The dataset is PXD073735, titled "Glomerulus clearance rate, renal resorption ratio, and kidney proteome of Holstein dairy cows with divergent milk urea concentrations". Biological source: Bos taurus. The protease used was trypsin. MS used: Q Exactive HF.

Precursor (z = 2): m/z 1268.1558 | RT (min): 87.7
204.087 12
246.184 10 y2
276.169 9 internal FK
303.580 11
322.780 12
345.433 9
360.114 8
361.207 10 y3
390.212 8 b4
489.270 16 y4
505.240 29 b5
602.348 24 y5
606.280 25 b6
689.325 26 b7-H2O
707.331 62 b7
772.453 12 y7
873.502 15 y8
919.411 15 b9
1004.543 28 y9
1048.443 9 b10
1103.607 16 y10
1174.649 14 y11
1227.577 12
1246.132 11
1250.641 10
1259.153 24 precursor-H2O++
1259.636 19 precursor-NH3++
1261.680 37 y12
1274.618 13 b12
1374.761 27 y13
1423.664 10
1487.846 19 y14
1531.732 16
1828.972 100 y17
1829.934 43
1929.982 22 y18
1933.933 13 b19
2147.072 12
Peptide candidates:
1) GGFKDTTPDELLSAVMTAVLQDVK	secure
PTMs: none
Calculated mass: 2534.2938 Da
Share of listed intensity explained: 79%
Bond coverage: 17 of 23
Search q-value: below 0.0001
From protein: Acetyl-CoA acyltransferase 1 (ACAA1, Q3ZC41)
Measured neutral mass: 2534.297 Da